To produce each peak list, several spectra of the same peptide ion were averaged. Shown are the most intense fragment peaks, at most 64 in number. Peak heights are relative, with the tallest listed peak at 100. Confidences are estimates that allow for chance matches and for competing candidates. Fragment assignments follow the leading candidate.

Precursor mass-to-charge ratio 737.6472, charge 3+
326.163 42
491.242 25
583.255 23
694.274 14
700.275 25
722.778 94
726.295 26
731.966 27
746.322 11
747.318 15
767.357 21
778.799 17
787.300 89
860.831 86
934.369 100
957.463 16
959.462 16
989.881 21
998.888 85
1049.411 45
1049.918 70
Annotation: 583.255 -> y4; 746.322 -> y5 +Y; 694.274 -> y10²⁺; 722.778 -> y11²⁺ +G; 787.300 -> y12²⁺ +E; 860.831 -> y13²⁺ +F; 934.369 -> y14²⁺ +F; 998.888 -> y15²⁺ +E; 1049.411 -> y16²⁺ +T; 491.242 -> b4; 767.357 -> b6 +FE; 778.799 -> y12-NH3²⁺; 989.881 -> y15-H2O²⁺; 326.163 -> b3-H2O; 731.966 -> prec-NH3³⁺; 1049.918 -> y16²⁺ isotope
Best hit: ITEFFEGTDQC(cam)HYFTC(cam)R
Chance of being right: 0.99
Modifications: carbamidomethylation on C11 and carbamidomethylation on C16 | Formula: C97H135N25O31S2 | Calculated mass: 2209.9197 Da | Species: Zea mays

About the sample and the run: Organism: Zea mays. Peptides were fragmented with CID.